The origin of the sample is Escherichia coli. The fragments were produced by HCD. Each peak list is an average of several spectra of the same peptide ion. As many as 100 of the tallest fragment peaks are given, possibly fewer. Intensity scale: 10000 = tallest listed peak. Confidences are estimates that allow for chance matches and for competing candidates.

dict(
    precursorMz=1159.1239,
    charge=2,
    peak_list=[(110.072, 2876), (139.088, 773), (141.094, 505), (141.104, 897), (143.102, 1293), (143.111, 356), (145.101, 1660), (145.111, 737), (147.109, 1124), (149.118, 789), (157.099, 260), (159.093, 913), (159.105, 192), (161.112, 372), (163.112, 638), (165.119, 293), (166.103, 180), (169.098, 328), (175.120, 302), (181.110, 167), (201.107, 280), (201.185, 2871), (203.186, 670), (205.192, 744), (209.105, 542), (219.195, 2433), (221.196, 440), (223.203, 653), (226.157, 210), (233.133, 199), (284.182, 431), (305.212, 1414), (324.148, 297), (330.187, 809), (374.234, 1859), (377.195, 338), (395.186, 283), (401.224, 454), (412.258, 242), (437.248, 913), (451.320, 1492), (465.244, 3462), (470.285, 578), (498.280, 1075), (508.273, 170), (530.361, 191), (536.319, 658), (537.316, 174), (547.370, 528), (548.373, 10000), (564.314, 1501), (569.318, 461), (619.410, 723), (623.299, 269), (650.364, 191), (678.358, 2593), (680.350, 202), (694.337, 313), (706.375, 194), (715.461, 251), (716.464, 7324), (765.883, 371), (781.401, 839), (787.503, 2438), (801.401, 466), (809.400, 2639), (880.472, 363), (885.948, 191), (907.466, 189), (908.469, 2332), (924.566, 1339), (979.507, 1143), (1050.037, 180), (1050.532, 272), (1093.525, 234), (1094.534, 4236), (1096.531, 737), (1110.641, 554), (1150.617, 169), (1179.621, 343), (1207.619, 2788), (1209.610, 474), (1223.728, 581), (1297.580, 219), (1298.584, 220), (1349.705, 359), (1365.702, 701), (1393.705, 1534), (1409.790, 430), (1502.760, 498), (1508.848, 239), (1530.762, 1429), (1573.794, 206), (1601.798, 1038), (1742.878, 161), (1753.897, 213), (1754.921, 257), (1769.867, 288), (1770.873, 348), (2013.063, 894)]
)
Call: (itraq8)-C(cam)VNMVADLWHAPAPK(itraq8) [99%]
Mods: an iTRAQ 8-plex tag on the N-terminus, carbamidomethylation on C1 and an iTRAQ 8-plex tag on K15
Intensity explained: 67%
Bonds covered: 14 of 14
Peak assignments: 548.373 -> y2, 716.464 -> y4, 1094.534 -> b7, 465.244 -> b1, 110.072 -> H immonium, 1207.619 -> b8, 809.400 -> b4, 678.358 -> b3, 787.503 -> y5, 908.469 -> b5, 1393.705 -> b9, 564.314 -> b2, 451.320 -> y1, 1530.762 -> b10, 305.212 -> tag ion, 924.566 -> y6, 979.507 -> b6, 1601.798 -> b11, 159.093 -> W immonium, 437.248 -> a1, 141.104 -> internal-AP-CO, 781.401 -> a4, 619.410 -> y3, 1365.702 -> a9, 536.319 -> a2, 1223.728 -> y8, 1110.641 -> y7, 209.105 -> internal-HA, 1502.760 -> a10, 801.401 -> b11++, 1409.790 -> y10, 765.883 -> b10++, 880.472 -> a5, 1179.621 -> a8, 377.195 -> internal-HAPA, 169.098 -> internal-AP, 324.148 -> internal-WH, 395.186 -> internal-WHA, 1508.848 -> y11, 1573.794 -> a11, 530.361 -> y2-H2O, 650.364 -> a3, 537.316 -> a2 13C, 508.273 -> internal-LWHA, 1150.617 -> p-NH3++, 181.110 -> internal-HA-CO